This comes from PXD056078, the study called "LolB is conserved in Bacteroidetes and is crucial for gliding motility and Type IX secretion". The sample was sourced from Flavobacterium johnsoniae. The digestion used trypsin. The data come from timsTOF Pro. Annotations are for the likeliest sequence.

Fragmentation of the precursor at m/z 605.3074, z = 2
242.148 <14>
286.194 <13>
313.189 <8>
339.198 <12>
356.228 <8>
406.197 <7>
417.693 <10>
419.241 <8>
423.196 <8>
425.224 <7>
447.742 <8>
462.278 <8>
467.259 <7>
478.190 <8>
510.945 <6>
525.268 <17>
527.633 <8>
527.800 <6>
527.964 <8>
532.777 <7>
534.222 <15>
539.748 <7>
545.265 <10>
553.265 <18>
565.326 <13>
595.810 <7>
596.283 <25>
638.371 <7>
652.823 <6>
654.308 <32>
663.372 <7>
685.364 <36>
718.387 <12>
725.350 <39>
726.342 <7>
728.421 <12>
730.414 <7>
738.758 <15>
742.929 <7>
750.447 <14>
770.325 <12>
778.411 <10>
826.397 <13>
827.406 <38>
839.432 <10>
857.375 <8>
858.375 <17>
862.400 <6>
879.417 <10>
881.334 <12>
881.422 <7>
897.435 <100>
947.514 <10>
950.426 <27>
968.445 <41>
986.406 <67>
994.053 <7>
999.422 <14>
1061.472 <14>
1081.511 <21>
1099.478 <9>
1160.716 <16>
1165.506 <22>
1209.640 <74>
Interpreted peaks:
* 897.435 = y_8
* 725.350 = y_6
* 654.308 = y_5
* 525.268 = y_4
* 242.148 = b_3
* 826.397 = y_7
* 879.417 = y_8-H2O
* 313.189 = b_4
* 467.259 = b_6-H2O
Best candidate: AGLAATAESYKQ, almost certain
PTMs: none; Molecular formula: C52H84N14O19; Error: -2.9 ppm; Matched intensity: 23%; Backbone bonds with an ion: 6 of 11; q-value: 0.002; Termini: one end was not made by the enzyme; Stretches of unproven order: A1-L3, S9-Q12